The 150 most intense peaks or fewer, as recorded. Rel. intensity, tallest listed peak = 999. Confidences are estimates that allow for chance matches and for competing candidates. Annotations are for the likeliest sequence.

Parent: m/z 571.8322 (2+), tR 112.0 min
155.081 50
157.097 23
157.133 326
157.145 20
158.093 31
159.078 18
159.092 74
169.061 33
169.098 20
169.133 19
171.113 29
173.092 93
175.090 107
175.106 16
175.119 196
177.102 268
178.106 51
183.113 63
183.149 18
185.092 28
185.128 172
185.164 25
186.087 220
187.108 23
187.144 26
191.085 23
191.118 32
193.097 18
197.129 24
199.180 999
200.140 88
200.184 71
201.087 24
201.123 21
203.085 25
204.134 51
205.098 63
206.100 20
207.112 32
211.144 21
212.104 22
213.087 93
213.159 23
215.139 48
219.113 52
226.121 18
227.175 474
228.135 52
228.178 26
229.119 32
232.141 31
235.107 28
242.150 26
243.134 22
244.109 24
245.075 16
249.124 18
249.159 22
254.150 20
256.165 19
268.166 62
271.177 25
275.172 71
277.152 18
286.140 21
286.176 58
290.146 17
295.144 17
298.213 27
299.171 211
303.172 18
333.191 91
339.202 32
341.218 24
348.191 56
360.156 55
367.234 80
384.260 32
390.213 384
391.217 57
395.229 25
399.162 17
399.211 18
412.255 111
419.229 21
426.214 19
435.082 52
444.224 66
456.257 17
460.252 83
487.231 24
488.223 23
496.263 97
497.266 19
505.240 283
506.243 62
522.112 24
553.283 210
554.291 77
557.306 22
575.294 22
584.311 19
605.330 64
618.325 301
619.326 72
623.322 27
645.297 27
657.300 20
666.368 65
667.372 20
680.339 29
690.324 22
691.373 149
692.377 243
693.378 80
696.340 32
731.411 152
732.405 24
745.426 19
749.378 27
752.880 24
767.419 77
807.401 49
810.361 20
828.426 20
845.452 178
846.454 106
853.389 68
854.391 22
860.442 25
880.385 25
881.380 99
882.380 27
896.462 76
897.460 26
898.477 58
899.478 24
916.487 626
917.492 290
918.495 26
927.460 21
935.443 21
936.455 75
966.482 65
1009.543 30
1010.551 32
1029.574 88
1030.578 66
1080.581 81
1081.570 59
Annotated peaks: y2 = 333.191, y3 = 390.213, y4 = 505.240, y5 = 618.325, y6 = 731.411, y7 = 845.452, y8 = 916.487, y9 = 1029.574, b2 = 227.175, b3 = 298.213, b4 = 412.255, y4-18 = 487.231, y7-17 = 828.426, y8-18 = 898.477, b4-17 = 395.229, a2 = 199.180, a4 = 384.260, internal-LA-28 = 157.133, internal-AN-28 = 158.093, internal-LA = 185.128, internal-AN = 186.087, internal-NI-28 = 200.140, internal-ID-28 = 201.123, internal-NI = 228.135, internal-ID = 229.119, internal-GW = 244.109, internal-IDG = 286.140, internal-LAN = 299.171, internal-NII = 341.218, immonium W = 159.092, a2 13C = 200.184, b2 13C = 228.178, y3 13C = 391.217, y4 13C = 506.243, y5 13C = 619.326, y7 13C = 846.454, y8-18 13C = 899.478, y8 13C = 917.492, y8 13C2 = 918.495, y9 13C = 1030.578
Assignment: LLANIIDGWK, probability 99%
Mods: none
Formula: C54H87N13O14
Calculated mass: 1141.6495 Da
Mass error: +0.3 ppm
Intensity explained: 54%
Bond coverage: 8 of 9
Taxon: Ruegeria pomeroyi
Precursor neutral mass: 1141.650 Da

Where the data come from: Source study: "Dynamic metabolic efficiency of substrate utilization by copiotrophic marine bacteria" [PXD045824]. Species in the dataset: Alteromonas macleodii and Ruegeria pomeroyi DSS-3. Recorded for this sample: strain: DSS-3; material: cells; medium: acetate. The peptides result from digestion with trypsin. Which instrument? Orbitrap Fusion.